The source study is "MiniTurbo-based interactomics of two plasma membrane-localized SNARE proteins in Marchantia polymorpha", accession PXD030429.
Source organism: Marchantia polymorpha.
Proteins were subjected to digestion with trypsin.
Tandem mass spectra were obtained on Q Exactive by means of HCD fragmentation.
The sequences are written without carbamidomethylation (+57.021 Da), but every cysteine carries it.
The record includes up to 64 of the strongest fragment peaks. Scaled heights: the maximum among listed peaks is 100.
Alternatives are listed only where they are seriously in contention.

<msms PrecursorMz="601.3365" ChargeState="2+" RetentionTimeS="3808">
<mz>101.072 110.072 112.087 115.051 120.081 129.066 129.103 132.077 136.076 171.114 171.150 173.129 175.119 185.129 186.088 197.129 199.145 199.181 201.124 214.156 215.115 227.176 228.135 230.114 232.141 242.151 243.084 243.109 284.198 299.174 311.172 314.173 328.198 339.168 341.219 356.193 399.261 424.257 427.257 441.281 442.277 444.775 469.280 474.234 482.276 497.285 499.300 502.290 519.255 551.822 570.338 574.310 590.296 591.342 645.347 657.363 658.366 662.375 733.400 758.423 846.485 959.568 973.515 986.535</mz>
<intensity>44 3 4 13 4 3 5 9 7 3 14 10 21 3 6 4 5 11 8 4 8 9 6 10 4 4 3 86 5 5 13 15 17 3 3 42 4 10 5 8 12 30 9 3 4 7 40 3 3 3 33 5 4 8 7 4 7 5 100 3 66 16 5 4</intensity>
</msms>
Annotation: {"y1 +R": 175.12, "y2 +G": 232.14, "y4 +PL": 442.28, "y5 +G": 499.30, "y6 +A": 570.34, "y7 +Y": 733.40, "y8 +I": 846.49, "y9 +I": 959.57, "b2 +GG": 115.05, "b3 +Q": 243.11, "b4 +I": 356.19, "b5 +I": 469.28, "y3-NH3": 328.20, "y5-NH3": 482.28, "b4-NH3": 339.17, "a3": 215.12, "a5": 441.28, "internal AG": 129.07, "internal LG": 171.11, "internal GQ": 186.09, "internal II-CO": 199.18, "internal QI-CO": 214.16, "internal II": 227.18, "internal QI": 242.15, "internal GQI": 299.17, "Imm-Q": 101.07, "Imm-R-NH3": 112.09, "Imm-Y": 136.08}
Best candidate: GGQIIYAGPLGR (confidence 0.99)
Modifications: none
Chemical formula: C54H88N16O15
Precursor error: -2.5 ppm
Matched intensity: 71%
Bonds covered: 9 of 11
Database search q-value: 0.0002
Measured neutral mass: 1200.658 Da